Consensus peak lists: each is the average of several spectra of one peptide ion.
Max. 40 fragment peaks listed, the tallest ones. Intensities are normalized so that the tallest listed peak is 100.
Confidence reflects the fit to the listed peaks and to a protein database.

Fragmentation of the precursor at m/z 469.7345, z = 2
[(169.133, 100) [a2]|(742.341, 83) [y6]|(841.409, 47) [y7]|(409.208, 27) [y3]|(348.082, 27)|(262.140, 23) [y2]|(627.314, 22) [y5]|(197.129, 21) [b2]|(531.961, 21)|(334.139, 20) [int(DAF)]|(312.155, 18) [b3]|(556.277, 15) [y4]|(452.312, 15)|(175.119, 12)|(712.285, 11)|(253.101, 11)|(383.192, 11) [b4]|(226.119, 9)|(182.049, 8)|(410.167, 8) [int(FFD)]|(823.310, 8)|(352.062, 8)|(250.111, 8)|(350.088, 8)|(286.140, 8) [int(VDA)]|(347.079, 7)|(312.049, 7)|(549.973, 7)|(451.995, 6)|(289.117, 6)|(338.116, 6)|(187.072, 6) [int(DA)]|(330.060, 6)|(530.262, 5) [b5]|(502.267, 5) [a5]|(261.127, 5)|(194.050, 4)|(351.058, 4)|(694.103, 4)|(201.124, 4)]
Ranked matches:
1. PVDAFFDK, 0.99
Modified residues: none; Matched intensity: 67%; Organism: Escherichia coli; Order not fixed by the main ion series: D7-K8

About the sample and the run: Organism: Escherichia coli. Acquired with HCD fragmentation.